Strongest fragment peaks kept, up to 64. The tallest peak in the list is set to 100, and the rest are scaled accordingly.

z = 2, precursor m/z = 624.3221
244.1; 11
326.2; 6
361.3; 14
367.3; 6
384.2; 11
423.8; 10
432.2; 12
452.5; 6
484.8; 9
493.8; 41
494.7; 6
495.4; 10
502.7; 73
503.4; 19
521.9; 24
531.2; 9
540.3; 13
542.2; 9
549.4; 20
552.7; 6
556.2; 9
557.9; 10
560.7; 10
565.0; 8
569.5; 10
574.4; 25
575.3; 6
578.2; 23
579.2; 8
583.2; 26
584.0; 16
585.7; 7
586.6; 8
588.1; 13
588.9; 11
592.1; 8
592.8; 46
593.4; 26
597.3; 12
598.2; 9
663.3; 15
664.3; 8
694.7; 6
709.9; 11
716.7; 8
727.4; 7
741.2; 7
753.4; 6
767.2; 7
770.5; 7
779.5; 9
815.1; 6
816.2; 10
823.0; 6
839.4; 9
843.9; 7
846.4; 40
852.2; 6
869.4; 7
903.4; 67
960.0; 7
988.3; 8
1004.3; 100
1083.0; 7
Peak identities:
361.3  y3 +TLK
432.2  y4 +A
503.4  y5 +A
846.4  y8 +PM[+15.9949]V
423.8  y8++
903.4  y9 +G
452.5  y9++
1004.3  y10 +T
502.7  y10++
244.1  b2 +GE[+57.0215]
816.2  b8
988.3  b10 +AT
493.8  y10-H2O++
384.2  b4-H2O
727.4  b7-H2O
869.4  b9-H2O
Shortlist:
1) GE[+57.0215]TGPM[+15.9949]VAATLK (40%)
2) [+57.0215]-GETGPM[+15.9949]VAATLK (25%)

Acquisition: The sample material stems from Mus musculus. The study maps proteins that bind the cardiac ryanodine receptor RyR2 in mouse ventricles and asks how phosphorylation at serine 2814 changes these interactions. Wild-type ventricular lysates were pulled down with anti-RyR2 antibody, IgG isotype control or beads only. Parallel anti-RyR2 pull-downs were done from wild-type, S2814A (non-phosphorylatable) and S2814D (phosphomimetic) knock-in mice. Recorded for this sample: material: heart ventricle lysate. Proteins were digested with trypsin. MS2 spectra: CID, acquired on LTQ Orbitrap Discovery. Expect fragment mass errors of up to 0.5 m/z.